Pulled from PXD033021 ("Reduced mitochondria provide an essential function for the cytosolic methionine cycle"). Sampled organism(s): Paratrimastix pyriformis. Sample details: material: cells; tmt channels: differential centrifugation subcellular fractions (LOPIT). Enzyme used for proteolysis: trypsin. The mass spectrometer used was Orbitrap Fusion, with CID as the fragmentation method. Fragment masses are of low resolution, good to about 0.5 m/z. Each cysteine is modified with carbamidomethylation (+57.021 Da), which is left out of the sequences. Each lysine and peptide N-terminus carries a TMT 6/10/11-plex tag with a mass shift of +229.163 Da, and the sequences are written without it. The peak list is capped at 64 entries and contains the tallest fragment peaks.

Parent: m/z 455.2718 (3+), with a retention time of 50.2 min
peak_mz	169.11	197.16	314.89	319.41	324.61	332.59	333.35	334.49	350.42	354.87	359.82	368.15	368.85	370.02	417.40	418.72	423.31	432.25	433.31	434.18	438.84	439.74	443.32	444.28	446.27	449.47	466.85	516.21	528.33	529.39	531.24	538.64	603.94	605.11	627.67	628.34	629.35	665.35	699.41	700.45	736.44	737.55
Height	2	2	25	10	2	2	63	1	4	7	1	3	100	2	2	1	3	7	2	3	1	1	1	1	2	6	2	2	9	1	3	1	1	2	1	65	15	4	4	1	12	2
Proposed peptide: LGQHAPVVASR
Conf.: 99%
Modified residues: only the fixed ones
Chemical formula: C57[13C]4H103N18[15N]O16
Theoretical neutral mass: 1362.7935 Da
Precursor error: +0.1 ppm
Share of listed intensity explained: 85%
Neutral mass: 1362.794 Da
Cleavage: one end was not made by the enzyme
Order not shown by the fragments: L1-Q3, V8-R11
Marked peaks:
314.89  y6++
333.35  b4++ or y3+
350.42  y7++
368.85  b5++
417.40  b6++
432.25  y4+
433.31  y4+ isotope
449.47  prec-H2O+++
528.33  b3+
529.39  b3+ isotope
531.24  y5+
628.34  y6+
629.35  y6+ isotope
665.35  b4+
699.41  y7+
700.45  y7+ isotope
736.44  b5+
737.55  b5+ isotope